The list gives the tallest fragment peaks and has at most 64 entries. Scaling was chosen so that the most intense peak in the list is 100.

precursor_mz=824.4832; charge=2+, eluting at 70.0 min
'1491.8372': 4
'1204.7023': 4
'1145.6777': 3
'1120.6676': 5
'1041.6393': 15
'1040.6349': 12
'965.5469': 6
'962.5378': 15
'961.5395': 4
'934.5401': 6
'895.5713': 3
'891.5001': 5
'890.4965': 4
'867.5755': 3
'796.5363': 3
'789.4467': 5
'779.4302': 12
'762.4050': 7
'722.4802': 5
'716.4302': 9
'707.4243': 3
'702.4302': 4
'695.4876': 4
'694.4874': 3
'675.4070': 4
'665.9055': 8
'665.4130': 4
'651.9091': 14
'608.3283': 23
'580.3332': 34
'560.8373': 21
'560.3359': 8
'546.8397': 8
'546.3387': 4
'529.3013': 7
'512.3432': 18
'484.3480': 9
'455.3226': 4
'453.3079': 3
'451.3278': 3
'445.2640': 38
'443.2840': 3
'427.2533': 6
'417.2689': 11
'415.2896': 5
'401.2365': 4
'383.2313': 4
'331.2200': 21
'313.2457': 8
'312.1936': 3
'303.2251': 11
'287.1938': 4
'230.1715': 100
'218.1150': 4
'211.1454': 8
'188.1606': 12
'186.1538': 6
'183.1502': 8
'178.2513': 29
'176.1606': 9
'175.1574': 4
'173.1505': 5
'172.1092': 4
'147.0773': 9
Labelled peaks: 147.0773 -> y1 +Q; 218.1150 -> y2 +A; 529.3013 -> y5 +PLT; 1040.6349 -> y8 +PGK[TMT6plex]; 331.2200 -> b1 +[TMT6plex]-T; 445.2640 -> b2 +N; 608.3283 -> b3 +Y; 762.4050 -> b5 +PG; 560.3359 -> b6++ +K[TMT6plex]; 427.2533 -> b2-H2O; 303.2251 -> a1; 417.2689 -> a2; 580.3332 -> a3; 312.1936 -> internal-PLT; 383.2313 -> internal-PLTA; 512.3432 -> internal-PGK[TMT6plex]; 675.4070 -> internal-YPGK[TMT6plex]; 722.4802 -> internal-PGK[TMT6plex]PL; 230.1715 -> intact tag; 1041.6393 -> y8 13C
Suggested sequence: [TMT6plex]-TNYPGK[TMT6plex]PLTAQ [99%]
Calculated mass: 1646.9398 Da; Matched intensity: 54%; Bond coverage: 7 of 10; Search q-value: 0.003; Species: Desulfitobacterium hafniense; Stretches of unproven order: P4-G5, P7-T9

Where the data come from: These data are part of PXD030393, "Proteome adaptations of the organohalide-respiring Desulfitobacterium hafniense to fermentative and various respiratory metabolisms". The sample under study is from Desulfitobacterium hafniense DCB-2. Sample details: strain: DCB-2; material: cells; extract: OFF-Gel peptide fraction; fraction: 12. The protein sample was treated with trypsin for digestion. Precursors were fragmented using HCD; instrument: Orbitrap Fusion Lumos.